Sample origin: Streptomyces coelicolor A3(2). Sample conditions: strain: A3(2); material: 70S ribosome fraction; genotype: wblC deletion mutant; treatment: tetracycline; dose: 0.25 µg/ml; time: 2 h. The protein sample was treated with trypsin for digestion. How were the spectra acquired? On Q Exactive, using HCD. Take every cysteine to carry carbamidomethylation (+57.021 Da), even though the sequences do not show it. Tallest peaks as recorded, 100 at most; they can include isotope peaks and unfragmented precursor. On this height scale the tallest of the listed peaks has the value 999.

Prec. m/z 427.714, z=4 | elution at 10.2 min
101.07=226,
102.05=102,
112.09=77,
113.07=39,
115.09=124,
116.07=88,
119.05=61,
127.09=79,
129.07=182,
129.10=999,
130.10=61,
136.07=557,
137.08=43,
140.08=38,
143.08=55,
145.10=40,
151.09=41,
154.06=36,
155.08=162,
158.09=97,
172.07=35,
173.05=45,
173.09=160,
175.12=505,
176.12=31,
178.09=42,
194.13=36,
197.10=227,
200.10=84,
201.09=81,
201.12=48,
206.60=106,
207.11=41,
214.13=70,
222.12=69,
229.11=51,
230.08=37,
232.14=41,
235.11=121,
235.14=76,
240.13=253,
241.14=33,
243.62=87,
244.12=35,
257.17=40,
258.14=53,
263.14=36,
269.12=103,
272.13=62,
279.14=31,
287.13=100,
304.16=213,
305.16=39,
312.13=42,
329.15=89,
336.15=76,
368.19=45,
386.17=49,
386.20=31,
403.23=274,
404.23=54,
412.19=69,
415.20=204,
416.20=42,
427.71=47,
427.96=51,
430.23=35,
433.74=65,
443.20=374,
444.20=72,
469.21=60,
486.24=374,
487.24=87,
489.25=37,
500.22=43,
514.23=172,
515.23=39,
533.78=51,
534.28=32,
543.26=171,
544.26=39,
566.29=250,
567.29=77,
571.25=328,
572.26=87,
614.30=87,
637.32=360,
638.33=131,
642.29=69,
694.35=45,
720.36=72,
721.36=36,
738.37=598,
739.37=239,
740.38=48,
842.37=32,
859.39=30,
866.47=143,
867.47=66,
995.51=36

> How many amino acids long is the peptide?
It contains 17 residues.

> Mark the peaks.
175.12 = y1 | 304.16 = y2 | 403.23 = y3 | 566.29 = y4 | 637.32 = y5 | 738.37 = y6 | 866.47 = y7 | 433.74 = y7++ | 995.51 = y8 | 533.78 = y9++ | 214.13 = b2 | 329.15 = b3 | 386.17 = b4 | 443.20 = b5 | 514.23 = b6 | 571.25 = b7 | 642.29 = b8 | 842.37 = b10 | 158.09 = y1-NH3 | 287.13 = y2-NH3 | 386.20 = y3-NH3 | 720.36 = y6-H2O | 489.25 = y8-H2O++ | 197.10 = b2-NH3 | 312.13 = b3-NH3 | 415.20 = a5 | 486.24 = a6 | 543.26 = a7 | 614.30 = a8 | 427.71 = parent++++ | 101.07 = int(GA-CO) | 115.09 = int(AA-CO) | 129.07 = int(GA) | 143.08 = int(AA) | 145.10 = int(TA-CO) | 155.08 = int(TA-H2O) | 173.05 = int(DG) | 173.09 = int(TA) | 200.10 = int(AGA) | 201.09 = int(AE) | 201.12 = int(VE-CO) | 229.11 = int(VE) | 230.08 = int(DGG) | 235.11 = int(AY) | 235.14 = int(YV-CO) | 240.13 = int(EK-H2O) | 258.14 = int(EK) | 263.14 = int(YV) | 272.13 = int(RD) | 336.15 = int(TAY) | 430.23 = int(AEKT) | 102.05 = imm(E) | 112.09 = imm(R-NH3) | 136.07 = imm(Y) | 137.08 = imm(Y) 13C | 176.12 = y1 13C | 241.14 = int(EK-H2O) 13C | 305.16 = y2 13C | 404.23 = y3 13C | 416.20 = a5 13C | 427.96 = parent++++ 13C | 444.20 = b5 13C | 487.24 = a6 13C | 515.23 = b6 13C | 534.28 = y9++ 13C | 544.26 = a7 13C | 567.29 = y4 13C | 572.26 = b7 13C | 638.33 = y5 13C | 721.36 = y6-H2O 13C | 739.37 = y6 13C | 740.38 = y6 13C2 | 867.47 = y7 13C

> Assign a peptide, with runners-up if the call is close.
GRDGGAGAAEKTAYVER - 99%

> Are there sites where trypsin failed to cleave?
Yes, 2: after R2 and K11.

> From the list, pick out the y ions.
y1, y2, y3, y4, y5, y6, y7, y8 and y9.